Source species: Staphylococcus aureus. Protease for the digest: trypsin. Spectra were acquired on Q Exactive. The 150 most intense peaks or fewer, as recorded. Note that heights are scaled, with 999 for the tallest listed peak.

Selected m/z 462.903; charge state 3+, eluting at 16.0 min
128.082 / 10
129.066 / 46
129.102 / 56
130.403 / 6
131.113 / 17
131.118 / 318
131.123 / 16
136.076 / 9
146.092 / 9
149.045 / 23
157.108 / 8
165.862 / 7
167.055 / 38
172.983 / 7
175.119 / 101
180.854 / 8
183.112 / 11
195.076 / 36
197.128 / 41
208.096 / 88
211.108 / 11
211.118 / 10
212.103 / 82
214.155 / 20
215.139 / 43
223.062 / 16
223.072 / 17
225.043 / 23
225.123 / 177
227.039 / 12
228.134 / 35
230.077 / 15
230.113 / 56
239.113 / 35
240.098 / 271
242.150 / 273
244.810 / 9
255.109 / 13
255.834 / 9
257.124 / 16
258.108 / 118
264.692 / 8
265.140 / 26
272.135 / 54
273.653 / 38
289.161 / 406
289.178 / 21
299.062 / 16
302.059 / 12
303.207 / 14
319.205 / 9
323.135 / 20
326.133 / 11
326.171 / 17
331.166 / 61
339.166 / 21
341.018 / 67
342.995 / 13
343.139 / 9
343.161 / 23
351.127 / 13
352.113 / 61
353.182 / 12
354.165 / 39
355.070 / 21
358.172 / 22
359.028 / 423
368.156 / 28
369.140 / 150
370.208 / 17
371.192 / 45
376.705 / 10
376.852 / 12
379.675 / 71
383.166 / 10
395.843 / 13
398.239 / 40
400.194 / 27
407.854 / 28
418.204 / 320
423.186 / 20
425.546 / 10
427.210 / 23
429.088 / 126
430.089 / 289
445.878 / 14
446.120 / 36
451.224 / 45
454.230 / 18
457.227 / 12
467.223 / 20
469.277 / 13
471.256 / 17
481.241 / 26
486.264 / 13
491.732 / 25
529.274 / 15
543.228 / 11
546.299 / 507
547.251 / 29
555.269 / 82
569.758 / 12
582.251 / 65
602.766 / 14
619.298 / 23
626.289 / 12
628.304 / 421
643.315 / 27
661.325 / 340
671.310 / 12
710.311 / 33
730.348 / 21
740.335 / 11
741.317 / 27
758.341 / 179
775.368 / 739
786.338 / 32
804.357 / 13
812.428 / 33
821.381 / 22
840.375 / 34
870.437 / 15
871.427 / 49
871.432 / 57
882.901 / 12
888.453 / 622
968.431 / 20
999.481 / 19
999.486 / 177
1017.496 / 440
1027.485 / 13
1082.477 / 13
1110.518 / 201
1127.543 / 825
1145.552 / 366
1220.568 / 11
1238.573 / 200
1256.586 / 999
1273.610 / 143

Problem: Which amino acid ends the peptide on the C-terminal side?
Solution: Arginine (R)

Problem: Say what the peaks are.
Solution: 175.12 -> y1 +R, 289.16 -> y2 +N, 418.20 -> y3 +E, 546.30 -> y4 +K, 273.65 -> y4^2+, 661.33 -> y5 +D, 331.17 -> y5^2+, 775.37 -> y6 +N, 888.45 -> y7 +L, 1017.50 -> y8 +E, 1145.55 -> y9 +Q, 1273.61 -> y10 +Q, 242.15 -> b2 +LQ, 370.21 -> b3 +Q, 157.11 -> y1-H2O, 272.14 -> y2-NH3, 400.19 -> y3-H2O, 529.27 -> y4-NH3, 265.14 -> y4-NH3^2+, 643.32 -> y5-H2O, 758.34 -> y6-NH3, 379.68 -> y6-NH3^2+, 870.44 -> y7-H2O, 871.43 -> y7-NH3, 999.49 -> y8-H2O, 1127.54 -> y9-H2O, 1256.59 -> y10-NH3, 628.30 -> y10-H2O^2+, 225.12 -> b2-NH3, 353.18 -> b3-NH3, 481.24 -> b4-H2O, 214.16 -> a2, 457.23 -> precursor-NH3^3+, 228.13 -> internal-LN, 230.08 -> internal-ND, 230.11 -> internal-QE-CO, 240.10 -> internal-QE-H2O, 257.12 -> internal-QQ, 258.11 -> internal-QE, 343.16 -> internal-LND, 358.17 -> internal-NDK, 371.19 -> internal-QEL, 471.26 -> internal-LNDK

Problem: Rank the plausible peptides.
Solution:
  LQQELNDKENR: secure